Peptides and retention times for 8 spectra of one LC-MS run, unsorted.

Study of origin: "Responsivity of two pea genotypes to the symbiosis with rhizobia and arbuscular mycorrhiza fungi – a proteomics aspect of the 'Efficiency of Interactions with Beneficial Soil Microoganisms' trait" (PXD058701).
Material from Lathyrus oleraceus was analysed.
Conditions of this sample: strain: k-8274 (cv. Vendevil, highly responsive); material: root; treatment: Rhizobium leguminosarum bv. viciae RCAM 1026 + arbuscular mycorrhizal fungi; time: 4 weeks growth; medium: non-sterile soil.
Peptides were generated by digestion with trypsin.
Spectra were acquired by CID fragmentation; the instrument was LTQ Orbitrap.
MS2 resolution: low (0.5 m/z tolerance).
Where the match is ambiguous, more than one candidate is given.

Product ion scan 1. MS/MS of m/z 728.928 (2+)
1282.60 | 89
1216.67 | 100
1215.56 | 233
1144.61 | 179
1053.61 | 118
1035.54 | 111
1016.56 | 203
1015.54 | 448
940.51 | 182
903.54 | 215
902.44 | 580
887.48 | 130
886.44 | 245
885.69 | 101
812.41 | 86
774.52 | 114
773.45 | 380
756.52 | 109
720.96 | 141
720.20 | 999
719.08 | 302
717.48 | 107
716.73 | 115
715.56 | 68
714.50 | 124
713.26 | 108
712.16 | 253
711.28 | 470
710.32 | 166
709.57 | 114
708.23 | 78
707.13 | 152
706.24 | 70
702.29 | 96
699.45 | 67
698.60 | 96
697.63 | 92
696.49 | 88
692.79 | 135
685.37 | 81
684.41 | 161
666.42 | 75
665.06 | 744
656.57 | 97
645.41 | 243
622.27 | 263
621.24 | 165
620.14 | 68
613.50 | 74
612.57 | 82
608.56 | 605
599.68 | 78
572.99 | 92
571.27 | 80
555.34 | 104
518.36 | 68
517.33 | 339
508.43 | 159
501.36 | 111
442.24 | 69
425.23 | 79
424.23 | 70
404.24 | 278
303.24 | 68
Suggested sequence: KLAEIEQKLTQR
Conf.: firm, 99%
Explained peaks: 720.20 [parent-H2O++] | 665.06 [y11++] | 608.56 [y10++] | 902.44 [y7+] | 1015.54 [y8+] | 773.45 [y6+] | 517.33 [y4+] | 404.24 [y3+] | 645.41 [y5+] | 1215.56 [y10+] | 903.54 [y7+ iso1] | 1016.56 [y8+ iso1] | 940.51 [b8+] | 1144.61 [y9+] | 684.41 [b6+] | 508.43 [y8++] | 1053.61 [b9+] | 774.52 [y6+ iso1] | 1035.54 [b9-H2O+] | 555.34 [b5+] | 1216.67 [y10+ iso1] | 572.99 [y9++] | 1282.60 [b11+] | 812.41 [b7+] | 685.37 [b6+ iso1] | 425.23 [b4-NH3+] | 666.42 [b6-H2O+] | 424.23 [b4-H2O+] | 442.24 [b4+] | 518.36 [y4+ iso1] | 303.24 [y2+]
RT: 90.8 min

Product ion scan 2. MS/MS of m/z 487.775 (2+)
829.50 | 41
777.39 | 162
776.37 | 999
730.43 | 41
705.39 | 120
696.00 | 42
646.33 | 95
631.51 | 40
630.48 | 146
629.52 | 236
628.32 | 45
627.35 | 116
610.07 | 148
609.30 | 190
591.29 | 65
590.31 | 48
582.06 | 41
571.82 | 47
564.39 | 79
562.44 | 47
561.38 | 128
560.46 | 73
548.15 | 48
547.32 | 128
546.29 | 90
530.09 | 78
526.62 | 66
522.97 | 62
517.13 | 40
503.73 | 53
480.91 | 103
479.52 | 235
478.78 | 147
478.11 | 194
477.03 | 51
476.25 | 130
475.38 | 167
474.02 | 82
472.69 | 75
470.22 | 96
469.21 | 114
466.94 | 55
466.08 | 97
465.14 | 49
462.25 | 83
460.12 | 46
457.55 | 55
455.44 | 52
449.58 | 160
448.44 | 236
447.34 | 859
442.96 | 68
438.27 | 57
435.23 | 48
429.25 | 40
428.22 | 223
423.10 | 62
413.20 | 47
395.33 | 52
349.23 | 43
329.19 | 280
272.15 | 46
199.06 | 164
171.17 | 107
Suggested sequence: VVANYVGPR
Conf.: firm, 99%
Explained peaks: 776.37 [y7+] | 329.19 [y3+] | 428.22 [y4+] | 199.06 [b2+] | 777.39 [y7+ iso1] | 478.78 [parent-H2O++] | 547.32 [b5+] | 705.39 [y6+] | 171.17 [a2+] | 646.33 [b6+] | 591.29 [y5+] | 438.27 [y8++] | 548.15 [b5+ iso1] | 272.15 [y2+] | 429.25 [y4+ iso1]
RT: 84.9 min

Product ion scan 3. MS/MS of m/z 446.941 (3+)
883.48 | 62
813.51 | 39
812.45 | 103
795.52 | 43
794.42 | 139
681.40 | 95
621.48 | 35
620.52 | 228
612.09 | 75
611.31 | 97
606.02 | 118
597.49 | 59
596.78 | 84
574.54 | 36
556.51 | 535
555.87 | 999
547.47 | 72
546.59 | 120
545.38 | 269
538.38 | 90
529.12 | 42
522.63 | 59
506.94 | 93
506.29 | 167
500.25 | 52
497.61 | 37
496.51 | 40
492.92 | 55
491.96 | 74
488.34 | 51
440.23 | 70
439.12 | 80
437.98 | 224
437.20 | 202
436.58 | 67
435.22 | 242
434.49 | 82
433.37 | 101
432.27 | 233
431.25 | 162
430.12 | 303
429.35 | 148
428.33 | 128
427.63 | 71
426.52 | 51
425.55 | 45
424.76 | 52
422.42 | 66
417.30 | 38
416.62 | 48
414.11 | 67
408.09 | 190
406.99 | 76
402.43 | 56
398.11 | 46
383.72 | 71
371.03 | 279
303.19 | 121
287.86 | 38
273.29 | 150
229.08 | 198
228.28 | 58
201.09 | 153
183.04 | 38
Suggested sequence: VEVKAPGIIERK
Conf.: firm, 99%
Explained peaks: 555.87 [y10++] | 371.03 [y10+++] | 545.38 [y4+] | 432.27 [y3+] | 620.52 [y11++] | 229.08 [b2+] | 506.29 [y9++] | 201.09 [a2+] | 273.29 [y4++] | 794.42 [b8+] | 303.19 [y2+] | 812.45 [y7+] | 611.31 [y11-H2O++] | 681.40 [b7+] | 596.78 [b11++] | 883.48 [y8+] | 795.52 [b8+ iso1] | 813.51 [y7+ iso1]
RT: 86.2 min

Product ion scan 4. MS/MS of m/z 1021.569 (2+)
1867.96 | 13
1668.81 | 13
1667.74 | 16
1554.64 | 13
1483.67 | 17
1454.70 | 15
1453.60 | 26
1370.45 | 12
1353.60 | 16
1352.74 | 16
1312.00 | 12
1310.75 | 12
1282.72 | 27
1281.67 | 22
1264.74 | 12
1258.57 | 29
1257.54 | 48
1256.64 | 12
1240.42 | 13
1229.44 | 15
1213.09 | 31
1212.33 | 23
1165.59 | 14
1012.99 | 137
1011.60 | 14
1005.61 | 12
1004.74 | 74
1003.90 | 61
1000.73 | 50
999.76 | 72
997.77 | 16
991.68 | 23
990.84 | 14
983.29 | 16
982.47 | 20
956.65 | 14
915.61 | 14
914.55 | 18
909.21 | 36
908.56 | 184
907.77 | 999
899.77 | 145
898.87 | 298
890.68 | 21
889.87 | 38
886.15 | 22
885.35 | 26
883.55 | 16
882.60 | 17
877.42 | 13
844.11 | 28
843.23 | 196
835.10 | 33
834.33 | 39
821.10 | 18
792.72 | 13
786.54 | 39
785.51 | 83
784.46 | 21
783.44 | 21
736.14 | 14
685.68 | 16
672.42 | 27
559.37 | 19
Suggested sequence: LDETLTANRNEILALLSR
Conf.: firm, 99%
Explained peaks: 907.77 [y16++] | 898.87 [y16-H2O++ or y16-NH3++] | 843.23 [y15++] | 785.51 [y7+] | 1257.54 [b11+] | 786.54 [y7+ iso1] | 1258.57 [b11+ iso1] | 672.42 [y6+] | 1281.67 [y11-NH3+] | 783.44 [y14-H2O++]
RT: 104.5 min

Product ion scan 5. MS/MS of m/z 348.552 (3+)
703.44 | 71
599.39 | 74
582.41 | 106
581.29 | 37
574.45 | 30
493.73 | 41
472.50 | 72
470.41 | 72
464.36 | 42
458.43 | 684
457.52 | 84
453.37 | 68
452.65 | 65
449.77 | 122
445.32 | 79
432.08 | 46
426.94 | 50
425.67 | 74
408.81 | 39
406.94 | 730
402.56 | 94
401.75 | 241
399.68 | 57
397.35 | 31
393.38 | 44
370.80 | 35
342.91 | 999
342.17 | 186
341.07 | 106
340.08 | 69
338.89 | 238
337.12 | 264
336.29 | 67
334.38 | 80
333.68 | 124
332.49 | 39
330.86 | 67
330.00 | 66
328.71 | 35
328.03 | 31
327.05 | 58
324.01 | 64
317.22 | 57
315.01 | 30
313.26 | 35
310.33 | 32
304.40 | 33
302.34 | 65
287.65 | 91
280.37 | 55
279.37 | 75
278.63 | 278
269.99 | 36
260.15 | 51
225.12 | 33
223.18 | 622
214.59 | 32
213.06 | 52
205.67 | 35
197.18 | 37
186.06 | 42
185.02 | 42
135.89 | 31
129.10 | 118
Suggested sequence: KLVEEGKIK
Conf.: firm, 99%
Explained peaks: 342.91 [parent-H2O+++] | 458.43 [y8++] | 223.18 [y4++] | 401.75 [y7++] | 129.10 [y1-H2O+] | 287.65 [y5++] | 445.32 [y4+] | 599.39 [b5+] | 470.41 [b4+] | 703.44 [y6+] | 260.15 [y2+] | 313.26 [a3+] | 328.71 [b6++] | 574.45 [y5+]
RT: 56.5 min

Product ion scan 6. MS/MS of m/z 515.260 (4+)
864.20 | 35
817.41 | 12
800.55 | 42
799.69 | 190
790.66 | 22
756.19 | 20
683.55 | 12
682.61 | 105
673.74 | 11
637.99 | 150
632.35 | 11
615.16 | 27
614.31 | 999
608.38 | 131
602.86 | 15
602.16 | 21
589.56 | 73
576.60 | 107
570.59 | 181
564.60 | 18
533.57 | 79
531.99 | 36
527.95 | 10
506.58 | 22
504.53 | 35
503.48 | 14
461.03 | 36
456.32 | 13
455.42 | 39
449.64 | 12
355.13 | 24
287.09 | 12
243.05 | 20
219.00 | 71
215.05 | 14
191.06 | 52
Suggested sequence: FALESFWDGKSSAEDLKK
Conf.: firm, 99%
Explained peaks: 614.31 [y16+++ or y5-H2O+] | 799.69 [y14++] | 570.59 [y15-H2O+++ or y15-NH3+++] | 637.99 [b17+++ or y17+++] | 608.38 [y16-NH3+++ or y16-H2O+++] | 576.60 [y15+++] | 682.61 [y12++] | 589.56 [y11++] | 219.00 [b2+] | 191.06 [a2+] | 455.42 [y12+++] | 461.03 [b4+] | 531.99 [y10++]
RT: 99.0 min

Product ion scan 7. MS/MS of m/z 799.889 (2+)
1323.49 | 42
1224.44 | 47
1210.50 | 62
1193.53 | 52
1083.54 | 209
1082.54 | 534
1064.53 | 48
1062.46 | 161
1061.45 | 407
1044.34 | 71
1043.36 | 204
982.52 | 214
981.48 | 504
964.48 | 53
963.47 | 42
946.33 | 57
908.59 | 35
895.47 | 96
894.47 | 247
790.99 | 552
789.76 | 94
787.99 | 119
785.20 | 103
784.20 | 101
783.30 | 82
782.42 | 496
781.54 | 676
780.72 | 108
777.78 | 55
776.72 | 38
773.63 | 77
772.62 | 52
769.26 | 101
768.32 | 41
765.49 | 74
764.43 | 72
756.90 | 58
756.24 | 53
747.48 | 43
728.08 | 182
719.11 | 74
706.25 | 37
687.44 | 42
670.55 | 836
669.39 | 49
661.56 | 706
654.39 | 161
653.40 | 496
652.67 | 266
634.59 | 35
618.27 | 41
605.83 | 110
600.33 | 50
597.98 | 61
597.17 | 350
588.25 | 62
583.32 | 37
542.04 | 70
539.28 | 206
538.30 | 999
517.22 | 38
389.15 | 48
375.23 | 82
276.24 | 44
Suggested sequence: SGDEQTSLKDYVTR
Conf.: firm, 99%
Explained peaks: 538.30 [y4+] | 670.55 [y11++] | 781.54 [y6+] | 790.99 [parent-H2O++] | 1082.54 [y9+] | 981.48 [y8+] | 653.40 [y5+] | 1061.45 [b10+] | 894.47 [y7+] | 982.52 [y8+ iso1] | 1083.54 [y9+ iso1] | 539.28 [y4+ iso1] | 1043.36 [b10-H2O+] | 728.08 [y12++] | 1062.46 [b10+ iso1] | 654.39 [y5+ iso1] | 605.83 [y10++] | 895.47 [y7+ iso1] | 375.23 [y3+] | 764.43 [y6-NH3+] | 1210.50 [y10+] | 946.33 [b9+] | 964.48 [y8-NH3+] | 1193.53 [y10-NH3+] | 600.33 [b6-H2O+] | 389.15 [b4+] | 1064.53 [y9-H2O+] | 1224.44 [b11+] | 276.24 [y2+] | 963.47 [y8-H2O+] | 1323.49 [b12+] | 618.27 [b6+] | 517.22 [b5+]
RT: 91.6 min

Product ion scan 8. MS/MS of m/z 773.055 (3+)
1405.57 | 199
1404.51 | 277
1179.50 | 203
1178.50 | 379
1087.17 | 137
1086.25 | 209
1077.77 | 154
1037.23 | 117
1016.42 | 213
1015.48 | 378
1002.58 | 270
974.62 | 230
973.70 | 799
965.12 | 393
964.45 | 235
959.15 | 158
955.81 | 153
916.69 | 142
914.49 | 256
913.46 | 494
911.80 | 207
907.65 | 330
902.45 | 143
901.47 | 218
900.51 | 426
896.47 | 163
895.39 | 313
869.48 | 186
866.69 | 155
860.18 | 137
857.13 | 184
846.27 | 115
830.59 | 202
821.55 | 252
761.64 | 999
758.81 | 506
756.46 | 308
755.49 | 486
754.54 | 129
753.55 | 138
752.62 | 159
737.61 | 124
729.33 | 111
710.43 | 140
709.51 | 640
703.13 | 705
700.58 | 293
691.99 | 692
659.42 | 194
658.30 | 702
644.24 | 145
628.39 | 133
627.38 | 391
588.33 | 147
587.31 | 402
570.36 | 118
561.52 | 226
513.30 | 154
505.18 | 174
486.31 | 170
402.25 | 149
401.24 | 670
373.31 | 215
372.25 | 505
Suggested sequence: RLMPEKGTPEYDELATNPQK
Conf.: firm, 99%
Explained peaks: 973.70 [b17++] | 703.13 [y12++] | 658.30 [y6+] | 401.24 [b3+] | 709.51 [b12++] | 372.25 [y3+] | 913.46 [b8+] | 755.49 [b6+] | 900.51 [y8+] | 587.31 [y5+] | 627.38 [b5+] | 1178.50 [y10+] | 1015.48 [y9+] | 907.65 [b16-H2O++] | 756.46 [b6+ iso1] | 1404.51 [y12+] | 914.49 [b8+ iso1] | 821.55 [b14-H2O++] | 964.45 [b17-H2O++] | 561.52 [b10-H2O++] | 901.47 [y8+ iso1] | 1016.42 [y9+ iso1] | 1086.25 [b19++] | 1179.50 [y10+ iso1] | 830.59 [b14++] | 1405.57 [y12+ iso1] | 659.42 [y6+ iso1] | 857.13 [b15-H2O++] | 486.31 [y4+] | 959.15 [y17++] | 402.25 [b3+ iso1] | 588.33 [y5+ iso1] | 916.69 [b16++] | 628.39 [b5+ iso1] | 570.36 [b10++ or y5-NH3+] | 846.27 [y15++]
RT: 90.6 min